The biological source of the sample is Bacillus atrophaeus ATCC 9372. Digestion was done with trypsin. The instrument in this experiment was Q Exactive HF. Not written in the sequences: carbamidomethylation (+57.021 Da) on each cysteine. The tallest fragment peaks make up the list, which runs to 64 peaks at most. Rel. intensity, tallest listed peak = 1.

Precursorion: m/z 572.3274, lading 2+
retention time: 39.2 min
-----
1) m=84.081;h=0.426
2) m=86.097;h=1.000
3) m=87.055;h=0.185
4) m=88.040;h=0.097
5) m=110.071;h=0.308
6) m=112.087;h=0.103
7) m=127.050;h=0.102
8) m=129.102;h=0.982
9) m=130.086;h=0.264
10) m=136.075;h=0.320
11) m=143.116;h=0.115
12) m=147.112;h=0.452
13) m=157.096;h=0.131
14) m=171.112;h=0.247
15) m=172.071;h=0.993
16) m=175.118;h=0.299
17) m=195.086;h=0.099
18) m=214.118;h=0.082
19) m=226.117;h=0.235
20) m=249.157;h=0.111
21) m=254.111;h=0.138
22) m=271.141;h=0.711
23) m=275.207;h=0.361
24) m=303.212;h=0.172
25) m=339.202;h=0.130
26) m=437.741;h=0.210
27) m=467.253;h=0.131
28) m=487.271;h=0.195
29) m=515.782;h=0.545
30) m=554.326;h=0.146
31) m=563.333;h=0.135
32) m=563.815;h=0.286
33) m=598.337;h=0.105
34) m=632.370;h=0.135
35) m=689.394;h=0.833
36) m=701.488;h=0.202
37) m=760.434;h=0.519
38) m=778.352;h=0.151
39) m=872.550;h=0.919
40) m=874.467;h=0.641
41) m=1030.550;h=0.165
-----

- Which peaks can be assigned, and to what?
    175.118 y1
  303.212 y2
  632.370 y5
  689.394 y6
  760.434 y7
  874.467 y8
  437.741 y8²⁺
  487.271 y9²⁺
  1030.550 y10
  515.782 y10²⁺
  171.112 b2
  143.116 a2
  563.815 p-NH3²⁺
  129.102 int GV-CO
  157.096 int GV
  214.118 int VN
  271.141 int GVN
  84.081 Imm-K-NH3
  86.097 Imm-L/I
  87.055 Imm-N
  112.087 Imm-R-NH3

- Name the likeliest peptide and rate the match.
  IGVNAGSLEKR (99%)

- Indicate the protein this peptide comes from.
  4-hydroxy-3-methylbut-2-en-1-yl diphosphate synthase (flavodoxin) (ispG, A0ABM5LZ20), residues 132 to 142.

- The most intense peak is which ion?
  The annotation at m/z 86.097 is Imm-L/I, which stands for the immonium ion of leucine or isoleucine.

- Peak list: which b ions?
  b2.